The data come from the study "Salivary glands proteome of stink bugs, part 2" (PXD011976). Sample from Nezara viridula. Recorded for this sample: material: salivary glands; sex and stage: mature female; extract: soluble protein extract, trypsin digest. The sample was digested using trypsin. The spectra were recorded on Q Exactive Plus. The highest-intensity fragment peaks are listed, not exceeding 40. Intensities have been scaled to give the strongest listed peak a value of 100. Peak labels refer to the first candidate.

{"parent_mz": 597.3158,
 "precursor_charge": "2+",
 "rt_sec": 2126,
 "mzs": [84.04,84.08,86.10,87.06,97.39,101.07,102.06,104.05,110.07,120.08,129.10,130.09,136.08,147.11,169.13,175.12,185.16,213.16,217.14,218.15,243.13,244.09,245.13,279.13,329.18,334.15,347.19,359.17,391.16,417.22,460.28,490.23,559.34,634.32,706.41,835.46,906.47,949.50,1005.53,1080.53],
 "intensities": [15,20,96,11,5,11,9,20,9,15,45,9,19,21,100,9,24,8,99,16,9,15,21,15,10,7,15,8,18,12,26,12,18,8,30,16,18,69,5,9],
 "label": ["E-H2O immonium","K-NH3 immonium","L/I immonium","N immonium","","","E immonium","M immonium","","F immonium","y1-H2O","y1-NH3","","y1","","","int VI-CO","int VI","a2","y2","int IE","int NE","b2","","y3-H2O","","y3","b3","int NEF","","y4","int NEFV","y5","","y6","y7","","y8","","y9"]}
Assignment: LMNEFVIEAK - almost certain
Modifications: none
Precursor error: +0.7 ppm
Intensity explained: 76%
Organism: Nezara viridula
Precursor neutral mass: 1192.617 Da